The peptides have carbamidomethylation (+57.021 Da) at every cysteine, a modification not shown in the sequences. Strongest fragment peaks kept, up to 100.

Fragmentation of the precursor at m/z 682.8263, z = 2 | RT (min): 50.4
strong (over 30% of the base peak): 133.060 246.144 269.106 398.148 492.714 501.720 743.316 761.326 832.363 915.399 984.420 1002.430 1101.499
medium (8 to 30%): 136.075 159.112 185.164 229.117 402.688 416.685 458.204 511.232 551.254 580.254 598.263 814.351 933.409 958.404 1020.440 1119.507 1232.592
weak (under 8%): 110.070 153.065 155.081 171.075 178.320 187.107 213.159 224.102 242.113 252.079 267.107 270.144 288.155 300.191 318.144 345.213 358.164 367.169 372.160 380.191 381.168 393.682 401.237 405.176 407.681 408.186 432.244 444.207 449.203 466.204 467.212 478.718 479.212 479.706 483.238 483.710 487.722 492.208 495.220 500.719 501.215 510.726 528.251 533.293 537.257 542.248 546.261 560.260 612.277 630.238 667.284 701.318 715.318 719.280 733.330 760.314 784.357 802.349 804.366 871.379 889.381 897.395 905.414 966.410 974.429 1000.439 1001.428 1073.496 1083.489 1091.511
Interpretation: MHELSYATSVLN - very high
Chemical formula: C59H93N15O20S
Calculated monoisotopic mass: 1363.6442 Da
Error: -4.5 ppm
Matched intensity: 75%
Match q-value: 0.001
Organism: Methanococcus maripaludis
Measured neutral mass: 1363.638 Da
Peptide ends: one end was not made by the enzyme
Order not shown by the fragments: M1-H2
Fragment matches: {"246.144": "y2", "1002.430": "b9-H2O", "1101.499": "b10-H2O", "133.060": "y1", "832.363": "b7", "761.326": "b6", "398.148": "b3", "743.316": "b6-H2O", "501.720": "b9-H2O^2+", "269.106": "b2", "915.399": "b8-H2O", "1020.440": "b9", "933.409": "b8", "1119.507": "b10", "229.117": "y2-NH3", "598.263": "b5", "511.232": "b4", "416.685": "b7^2+", "551.254": "b10-H2O^2+", "580.254": "b5-H2O", "458.204": "b8-H2O^2+", "136.075": "imm. Y", "1232.592": "b11", "814.351": "b7-H2O", "159.112": "int(SV-CO)", "185.164": "int(VL-CO)", "213.159": "int(VL)", "467.212": "b8^2+", "270.144": "int(TSV-H2O)", "804.366": "a7", "733.330": "a6", "187.107": "int(SV)", "1091.511": "a10", "267.107": "int(HE)", "510.726": "b9^2+", "110.070": "imm. H", "380.191": "int(HEL)", "288.155": "int(TSV)", "407.681": "b7-H2O^2+", "300.191": "int(SVL)", "381.168": "b6^2+", "905.414": "a8", "345.213": "y3", "483.238": "a4", "372.160": "b6-H2O^2+", "432.244": "y4", "560.260": "b10^2+", "533.293": "y5", "401.237": "int(TSVL)"}

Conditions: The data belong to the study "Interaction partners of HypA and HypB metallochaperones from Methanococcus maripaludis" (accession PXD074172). The sample under study is from Methanococcus maripaludis. Sample details: material: Strep-Tactin affinity-purified protein complexes. Digest: trypsin. Which instrument? Orbitrap Fusion Lumos.